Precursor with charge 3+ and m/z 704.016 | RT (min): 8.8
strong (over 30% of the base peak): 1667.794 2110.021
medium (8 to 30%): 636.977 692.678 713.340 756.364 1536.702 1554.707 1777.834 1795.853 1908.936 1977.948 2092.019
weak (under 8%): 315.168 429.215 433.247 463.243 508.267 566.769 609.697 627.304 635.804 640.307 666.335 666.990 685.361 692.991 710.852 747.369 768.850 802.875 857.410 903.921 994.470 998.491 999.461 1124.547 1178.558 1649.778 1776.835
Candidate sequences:
1. NSLQIEHFFHTHGEQASK: secure, 99%
Modified residues: none; Elemental formula: C93H136N28O29; Share of listed intensity explained: 77%; Bond coverage: 10 of 17; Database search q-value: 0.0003; Neutral mass: 2109.026 Da; Residues whose order the peaks leave open: H7-F9, H12-E14, Q15-K18
Annotated peaks: 433.247 [y4+], 756.364 [y7+ +HGE], 857.410 [y8+ +T], 429.215 [y8++], 994.470 [y9+ +H], 713.340 [y12++ +HFF], 1554.707 [y13+ +E], 1667.794 [y14+ +I], 1795.853 [y15+ +Q], 1908.936 [y16+ +L], 998.491 [y17++ +S], 315.168 [b3+ +NSL], 685.361 [b6+ +QIE], 627.304 [b10++], 635.804 [y11-H2O++], 1536.702 [y13-H2O+], 768.850 [y13-H2O++], 1649.778 [y14-H2O+], 1777.834 [y15-H2O+], 1977.948 [y17-H2O+], 2110.021 [prec+]

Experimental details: Digestion enzyme: trypsin.